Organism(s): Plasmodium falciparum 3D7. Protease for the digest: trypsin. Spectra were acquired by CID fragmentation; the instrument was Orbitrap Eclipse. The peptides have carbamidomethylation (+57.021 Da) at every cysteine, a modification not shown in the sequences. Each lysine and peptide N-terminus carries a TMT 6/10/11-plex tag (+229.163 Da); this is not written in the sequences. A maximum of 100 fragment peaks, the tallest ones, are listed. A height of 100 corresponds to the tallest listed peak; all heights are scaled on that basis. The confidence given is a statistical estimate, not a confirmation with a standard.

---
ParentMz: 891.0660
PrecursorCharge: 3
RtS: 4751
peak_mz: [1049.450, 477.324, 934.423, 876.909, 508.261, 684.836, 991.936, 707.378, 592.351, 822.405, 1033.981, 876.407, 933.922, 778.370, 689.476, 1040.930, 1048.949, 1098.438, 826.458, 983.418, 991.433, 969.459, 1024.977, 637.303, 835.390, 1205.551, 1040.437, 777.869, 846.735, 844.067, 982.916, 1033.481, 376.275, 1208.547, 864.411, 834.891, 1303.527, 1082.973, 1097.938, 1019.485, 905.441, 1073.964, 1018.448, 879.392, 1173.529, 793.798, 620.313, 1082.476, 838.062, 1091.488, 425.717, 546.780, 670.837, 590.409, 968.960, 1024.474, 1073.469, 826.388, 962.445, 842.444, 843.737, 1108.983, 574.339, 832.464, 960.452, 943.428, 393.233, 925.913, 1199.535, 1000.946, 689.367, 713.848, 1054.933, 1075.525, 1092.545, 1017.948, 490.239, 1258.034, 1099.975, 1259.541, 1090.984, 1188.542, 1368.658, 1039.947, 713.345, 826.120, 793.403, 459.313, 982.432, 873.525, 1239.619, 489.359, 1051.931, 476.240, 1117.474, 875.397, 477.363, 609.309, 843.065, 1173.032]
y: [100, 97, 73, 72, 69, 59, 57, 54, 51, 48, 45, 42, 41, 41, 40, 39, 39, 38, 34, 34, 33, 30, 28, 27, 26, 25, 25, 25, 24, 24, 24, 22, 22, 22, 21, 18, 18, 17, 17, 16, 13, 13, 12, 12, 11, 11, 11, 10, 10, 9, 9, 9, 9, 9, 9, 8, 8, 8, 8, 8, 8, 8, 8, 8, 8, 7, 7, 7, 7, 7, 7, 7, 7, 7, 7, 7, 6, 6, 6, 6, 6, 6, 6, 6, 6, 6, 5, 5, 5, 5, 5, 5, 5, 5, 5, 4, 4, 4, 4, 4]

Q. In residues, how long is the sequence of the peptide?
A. Its length is 18 residues.

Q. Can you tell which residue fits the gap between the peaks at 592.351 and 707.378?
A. Subtraction gives 115.027, which matches the residue mass of aspartate (D) (115.027).

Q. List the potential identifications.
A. YDEGREIFEGENT(ph)DDDTK
Match probability: 99%

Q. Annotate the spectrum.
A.
376.275 y1
477.324 y2
592.351 y3
707.378 y4
822.405 y5
1303.527 y9
1017.948 y15²⁺
1082.476 y16²⁺
393.233 b1
508.261 b2
637.303 b3
425.717 b5²⁺
490.239 b6²⁺
1092.545 b7
546.780 b7²⁺
1239.619 b8
620.313 b8²⁺
1368.658 b9
684.836 b9²⁺
713.345 b10²⁺
777.869 b11²⁺
834.891 b12²⁺
982.916 b14²⁺
1097.938 b16²⁺
459.313 y2-H2O
574.339 y3-H2O
689.367 y4-H2O
905.441 y6-H3PO4
1019.485 y7-H3PO4
1205.551 y9-H3PO4
968.960 y15-H3PO4²⁺
1033.481 y16-H3PO4²⁺
1073.469 y16-H2O²⁺
1073.964 y16-NH3²⁺
1090.984 y17-H3PO4²⁺
962.445 b6-NH3
1075.525 b7-NH3
876.407 b13-H3PO4²⁺
933.922 b14-H3PO4²⁺
991.433 b15-H3PO4²⁺
1048.949 b16-H3PO4²⁺
609.309 a3
713.848 b10²⁺ iso1
778.370 b11²⁺ iso1
835.390 b12²⁺ iso1
876.909 b13-H3PO4²⁺ iso1
934.423 b14-H3PO4²⁺ iso1
983.418 b14²⁺ iso1
991.936 b15-H3PO4²⁺ iso1
1018.448 y15²⁺ iso1
1033.981 y16-H3PO4²⁺ iso1
1082.973 y16²⁺ iso1
1091.488 y17-H3PO4²⁺ iso1
1098.438 b16²⁺ iso1